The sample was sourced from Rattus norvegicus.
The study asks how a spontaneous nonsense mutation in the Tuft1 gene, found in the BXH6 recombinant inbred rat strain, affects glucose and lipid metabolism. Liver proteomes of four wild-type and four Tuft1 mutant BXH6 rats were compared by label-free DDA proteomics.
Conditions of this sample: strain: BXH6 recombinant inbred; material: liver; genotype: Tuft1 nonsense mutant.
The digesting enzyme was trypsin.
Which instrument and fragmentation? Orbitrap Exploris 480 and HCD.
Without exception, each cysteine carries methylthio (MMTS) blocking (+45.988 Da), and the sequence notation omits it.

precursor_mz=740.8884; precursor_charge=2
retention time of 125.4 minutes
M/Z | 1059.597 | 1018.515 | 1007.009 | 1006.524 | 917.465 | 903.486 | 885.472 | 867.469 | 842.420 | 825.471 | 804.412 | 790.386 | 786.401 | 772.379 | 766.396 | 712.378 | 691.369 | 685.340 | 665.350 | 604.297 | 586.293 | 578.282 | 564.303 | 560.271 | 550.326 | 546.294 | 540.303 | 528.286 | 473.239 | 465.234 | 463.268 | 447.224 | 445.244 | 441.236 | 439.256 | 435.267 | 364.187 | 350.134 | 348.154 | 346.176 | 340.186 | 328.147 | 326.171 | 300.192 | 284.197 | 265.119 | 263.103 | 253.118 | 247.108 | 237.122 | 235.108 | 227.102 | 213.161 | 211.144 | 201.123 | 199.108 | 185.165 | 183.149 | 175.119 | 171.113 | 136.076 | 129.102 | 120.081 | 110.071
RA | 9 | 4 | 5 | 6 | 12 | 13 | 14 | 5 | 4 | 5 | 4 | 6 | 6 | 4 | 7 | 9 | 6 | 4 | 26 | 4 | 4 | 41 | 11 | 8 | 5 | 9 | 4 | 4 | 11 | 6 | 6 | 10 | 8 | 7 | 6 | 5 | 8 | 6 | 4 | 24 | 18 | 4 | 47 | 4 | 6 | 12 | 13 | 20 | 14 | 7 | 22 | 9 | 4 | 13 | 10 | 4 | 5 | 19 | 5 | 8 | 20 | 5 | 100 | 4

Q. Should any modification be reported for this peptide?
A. Nope.

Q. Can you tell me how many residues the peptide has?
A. It has 13 residues.

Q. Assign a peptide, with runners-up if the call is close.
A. {"YTVVTPELPIDFS": 0.99}

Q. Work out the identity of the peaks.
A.
m/z 253.118: y_2
m/z 578.282: y_5
m/z 691.369: y_6
m/z 917.465: y_8
m/z 1018.515: y_9
m/z 265.119: b_2
m/z 364.187: b_3
m/z 564.303: b_5
m/z 903.486: b_8
m/z 235.108: y_2-18
m/z 350.134: y_3-18
m/z 560.271: y_5-18
m/z 247.108: b_2-18
m/z 346.176: b_3-18
m/z 445.244: b_4-18
m/z 546.294: b_5-18
m/z 772.379: b_7-18
m/z 885.472: b_8-18
m/z 237.122: a_2
m/z 171.113: int. TP-28
m/z 183.149: int. LP-28
m/z 199.108: int. TP
m/z 201.123: int. TV
m/z 211.144: int. LP
m/z 227.102: int. PE
m/z 263.103: int. DF
m/z 300.192: int. TVV
m/z 326.171: int. PID
m/z 340.186: int. PEL
m/z 439.256: int. LPID
m/z 441.236: int. TPEL
m/z 473.239: int. PIDF
m/z 550.326: int. PELPI
m/z 665.350: int. PELPID
m/z 120.081: F immonium
m/z 136.076: Y immonium